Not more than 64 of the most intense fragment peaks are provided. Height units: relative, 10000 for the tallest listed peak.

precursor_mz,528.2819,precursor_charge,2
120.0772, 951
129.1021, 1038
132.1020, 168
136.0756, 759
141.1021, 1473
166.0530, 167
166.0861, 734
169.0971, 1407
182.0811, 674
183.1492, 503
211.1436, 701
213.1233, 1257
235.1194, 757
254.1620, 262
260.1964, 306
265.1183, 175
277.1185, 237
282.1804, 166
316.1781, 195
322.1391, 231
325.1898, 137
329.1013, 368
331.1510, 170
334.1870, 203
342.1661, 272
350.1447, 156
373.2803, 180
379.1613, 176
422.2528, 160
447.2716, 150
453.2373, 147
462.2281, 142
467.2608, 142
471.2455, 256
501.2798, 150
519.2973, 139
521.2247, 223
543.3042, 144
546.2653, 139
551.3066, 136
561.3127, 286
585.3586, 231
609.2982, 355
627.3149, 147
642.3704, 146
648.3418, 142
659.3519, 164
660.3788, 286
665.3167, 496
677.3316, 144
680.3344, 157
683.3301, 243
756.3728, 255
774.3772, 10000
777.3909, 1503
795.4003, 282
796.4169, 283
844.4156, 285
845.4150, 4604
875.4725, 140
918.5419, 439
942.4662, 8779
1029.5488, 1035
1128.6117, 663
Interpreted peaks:
166.0861: y1
521.2247: y4
774.3772: y6
845.4150: y7
942.4662: y8
211.1436: b2
282.1804: b3
277.1185: y2-H2O
756.3728: y6-H2O
183.1492: a2
141.1021: int(PA-CO)
169.0971: int(PA)
254.1620: int(PR)
422.2528: int(PAPR)
609.2982: int(PRPEE)
648.3418: int(PAPRPE)
Best candidate: IPAPRPEEF (prob. 0.99)
Chemical formula: C49H74N12O14; Precursor error: +4.3 ppm; Explained intensity: 64%; Bond coverage: 5 of 8; Protein match: Interleukin-17 receptor A (IL17RA, Q96F46); Organism: Homo sapiens; Order taken from the database: P4-R5, P6-E8
Probably co-isolated: HPVHPDIKL (2+), giving y1 132.1020, b2 235.1194, y2 260.1964, b3 334.1870, y3 373.2803, b4 471.2455, y5 585.3586, b6 683.3301, y8 918.5419

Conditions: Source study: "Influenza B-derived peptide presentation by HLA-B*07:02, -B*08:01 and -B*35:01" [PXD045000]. Derived from Homo sapiens. The sample: strain: C1R.B*35:01; material: B-lymphoblastoid cells; genotype: transfected with HLA-B*35:01; treatment: uninfected; extract: HLA class I peptides immunopurified with W6/32 antibody; fraction: pool 6. These peptides were analyzed without prior protease digestion. The instrument used was Q Exactive.